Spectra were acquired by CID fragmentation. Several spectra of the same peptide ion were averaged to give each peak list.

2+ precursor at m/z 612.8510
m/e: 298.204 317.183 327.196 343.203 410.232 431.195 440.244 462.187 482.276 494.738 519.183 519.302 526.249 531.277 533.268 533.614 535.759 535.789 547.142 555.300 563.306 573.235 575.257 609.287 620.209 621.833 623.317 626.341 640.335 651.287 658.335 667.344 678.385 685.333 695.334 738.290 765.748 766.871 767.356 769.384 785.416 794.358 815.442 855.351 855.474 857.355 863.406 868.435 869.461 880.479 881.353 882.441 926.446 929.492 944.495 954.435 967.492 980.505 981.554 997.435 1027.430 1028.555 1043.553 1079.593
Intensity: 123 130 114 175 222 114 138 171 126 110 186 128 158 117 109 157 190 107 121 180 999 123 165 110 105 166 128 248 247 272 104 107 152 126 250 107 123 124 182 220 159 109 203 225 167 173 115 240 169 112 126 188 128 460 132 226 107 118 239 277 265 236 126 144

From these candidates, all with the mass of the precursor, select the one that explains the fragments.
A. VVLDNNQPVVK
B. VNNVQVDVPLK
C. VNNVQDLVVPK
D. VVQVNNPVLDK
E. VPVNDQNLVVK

E

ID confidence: high
Annotated peaks: 327.196 = internal NLV, 410.232 = b4, 563.306 = y10(2+), 767.356 = b7, 815.442 = y7, 863.406 = b8-NH3, 929.492 = y8, 1028.555 = y9